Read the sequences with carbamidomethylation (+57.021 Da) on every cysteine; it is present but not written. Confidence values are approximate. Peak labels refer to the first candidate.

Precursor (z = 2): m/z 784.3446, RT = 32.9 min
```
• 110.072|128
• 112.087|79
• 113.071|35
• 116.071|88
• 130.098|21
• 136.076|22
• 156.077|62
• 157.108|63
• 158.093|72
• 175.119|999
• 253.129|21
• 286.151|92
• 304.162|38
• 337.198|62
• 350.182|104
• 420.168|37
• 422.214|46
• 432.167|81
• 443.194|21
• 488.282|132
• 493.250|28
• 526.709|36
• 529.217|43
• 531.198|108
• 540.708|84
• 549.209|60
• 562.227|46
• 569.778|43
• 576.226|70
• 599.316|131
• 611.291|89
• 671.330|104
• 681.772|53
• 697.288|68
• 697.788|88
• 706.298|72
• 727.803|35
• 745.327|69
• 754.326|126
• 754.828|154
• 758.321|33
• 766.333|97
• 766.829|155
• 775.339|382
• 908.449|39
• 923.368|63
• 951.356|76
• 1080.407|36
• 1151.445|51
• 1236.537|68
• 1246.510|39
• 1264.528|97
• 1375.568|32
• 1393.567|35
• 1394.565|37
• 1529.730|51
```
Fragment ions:
175.119,y1
304.162,y2
488.282,y4
908.449,y8
727.803,y14++
422.214,b5
493.250,b6
951.356,b10
1080.407,b11
540.708,b11++
1151.445,b12
576.226,b12++
1264.528,b13
1393.567,b14
697.288,b14++
157.108,y1-H2O
158.093,y1-NH3
286.151,y2-H2O
599.316,y5-H2O
671.330,y6-NH3
529.217,y9-H2O++
1246.510,b13-H2O
1375.568,b14-H2O
923.368,a10
1236.537,a13
775.339,parent-H2O++
110.072,imm(H)
112.087,imm(R-NH3)
136.076,imm(Y)
697.788,b14++ isotope
1394.565,b14 isotope
First choice: IGGHGAEYGAEALER plus a calcium ion in place of two protons (+37.947 Da), site not determined (probable, 90%)
Measured neutral mass: 1566.675 Da

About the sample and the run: The sample was taken from Mus musculus. Experimental condition: strain: mdxmTR; material: skeletal muscle. The sample was digested using trypsin. Which instrument? Q Exactive.